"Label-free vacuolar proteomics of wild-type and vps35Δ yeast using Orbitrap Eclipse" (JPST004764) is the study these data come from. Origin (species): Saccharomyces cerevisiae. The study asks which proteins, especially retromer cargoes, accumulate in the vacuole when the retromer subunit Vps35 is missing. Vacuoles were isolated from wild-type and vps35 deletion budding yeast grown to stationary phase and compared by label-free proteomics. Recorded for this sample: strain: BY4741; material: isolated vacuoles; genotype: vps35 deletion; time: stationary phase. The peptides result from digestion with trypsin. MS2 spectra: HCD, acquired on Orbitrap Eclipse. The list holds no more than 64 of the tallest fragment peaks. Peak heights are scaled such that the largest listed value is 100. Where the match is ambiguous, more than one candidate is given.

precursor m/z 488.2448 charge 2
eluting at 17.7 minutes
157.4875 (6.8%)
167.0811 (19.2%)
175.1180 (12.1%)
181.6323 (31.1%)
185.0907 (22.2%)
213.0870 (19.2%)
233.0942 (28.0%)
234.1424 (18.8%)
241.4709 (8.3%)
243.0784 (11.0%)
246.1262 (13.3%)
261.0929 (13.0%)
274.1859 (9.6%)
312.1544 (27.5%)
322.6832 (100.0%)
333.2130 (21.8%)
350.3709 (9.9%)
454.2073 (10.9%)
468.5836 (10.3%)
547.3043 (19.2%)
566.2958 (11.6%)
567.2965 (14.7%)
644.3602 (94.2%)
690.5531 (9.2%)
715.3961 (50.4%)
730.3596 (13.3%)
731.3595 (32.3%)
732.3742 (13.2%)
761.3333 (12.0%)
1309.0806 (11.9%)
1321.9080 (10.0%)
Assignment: EMAPDVVSK
Assignment confidence: 0.99
PTMs: none
Formula: C41H70N10O15S
Calculated monoisotopic mass: 974.4743 Da
Explained intensity: 62%
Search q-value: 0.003
Specificity: one end was not made by the enzyme
Peak annotations: PD-CO internal at 185.0907, PD internal at 213.0870, a2 at 233.0942, y2 at 234.1424, b2-H2O at 243.0784, b2 at 261.0929, PDV internal at 312.1544, y6 2+ at 322.6832, y3 at 333.2130, y5 at 547.3043, y6 at 644.3602, y7 at 715.3961